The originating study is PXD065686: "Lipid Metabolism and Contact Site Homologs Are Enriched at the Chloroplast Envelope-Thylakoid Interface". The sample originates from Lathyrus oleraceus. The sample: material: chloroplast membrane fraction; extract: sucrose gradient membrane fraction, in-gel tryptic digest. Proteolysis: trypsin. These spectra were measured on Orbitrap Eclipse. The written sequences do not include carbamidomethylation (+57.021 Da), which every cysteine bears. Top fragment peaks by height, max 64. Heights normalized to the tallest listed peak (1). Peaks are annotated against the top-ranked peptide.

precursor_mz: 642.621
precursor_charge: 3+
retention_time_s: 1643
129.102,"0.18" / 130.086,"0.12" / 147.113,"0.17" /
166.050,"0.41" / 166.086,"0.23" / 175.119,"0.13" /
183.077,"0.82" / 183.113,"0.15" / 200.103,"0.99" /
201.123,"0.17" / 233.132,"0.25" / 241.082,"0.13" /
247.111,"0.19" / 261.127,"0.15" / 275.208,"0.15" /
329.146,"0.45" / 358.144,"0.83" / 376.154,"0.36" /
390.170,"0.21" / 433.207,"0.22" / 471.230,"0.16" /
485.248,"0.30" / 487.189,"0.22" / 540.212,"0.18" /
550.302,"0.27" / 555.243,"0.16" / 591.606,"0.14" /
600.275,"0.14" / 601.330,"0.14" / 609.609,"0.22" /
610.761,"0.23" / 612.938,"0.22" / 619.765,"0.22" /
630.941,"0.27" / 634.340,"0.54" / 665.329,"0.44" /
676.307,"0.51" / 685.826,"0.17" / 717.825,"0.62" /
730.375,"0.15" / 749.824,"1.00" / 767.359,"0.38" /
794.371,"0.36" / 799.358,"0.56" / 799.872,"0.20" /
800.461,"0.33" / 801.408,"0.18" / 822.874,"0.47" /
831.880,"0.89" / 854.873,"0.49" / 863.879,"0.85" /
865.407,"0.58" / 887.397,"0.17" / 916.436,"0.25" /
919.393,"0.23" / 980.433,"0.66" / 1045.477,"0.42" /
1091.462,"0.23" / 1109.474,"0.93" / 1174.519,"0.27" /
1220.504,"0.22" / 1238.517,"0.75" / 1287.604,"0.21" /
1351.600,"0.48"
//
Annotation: 147.11: y1, 275.21: y2, 550.30: y4, 665.33: y5, 794.37: y6, 865.41: y7, 433.21: y7^2+, 980.43: y8, 1109.47: y9, 555.24: y9^2+, 1238.52: y10, 619.77: y10^2+, 1351.60: y11, 676.31: y11^2+, 749.82: y12^2+, 799.36: y13^2+, 863.88: y14^2+, 200.10: b2, 329.15: b3, 129.10: y1-18, 130.09: y1-17, 601.33: y5-64, 730.38: y6-64, 801.41: y7-64, 916.44: y8-64, 1045.48: y9-64, 1091.46: y9-18, 1174.52: y10-64, 1220.50: y10-18, 610.76: y10-18^2+, 1287.60: y11-64, 717.83: y12-64^2+, 767.36: y13-64^2+, 831.88: y14-64^2+, 854.87: y14-18^2+, 919.39: y15-17^2+, 183.08: b2-17, 233.13: M[Oxidation]L-28 internal, 247.11: VM[Oxidation] internal, 261.13: M[Oxidation]L internal, 358.14: EVM[Oxidation]-18 internal, 376.15: EVM[Oxidation] internal, 390.17: M[Oxidation]LE internal
Candidate sequences:
1. AQEVM[Oxidation]LEEDAEDM[Oxidation]QKK (very strong)
Formula: C77H128N20O33S2
Matched intensity: 78%
Bond coverage: 13 of 15
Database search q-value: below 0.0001
Order taken from the database: A1-Q2, M13-Q14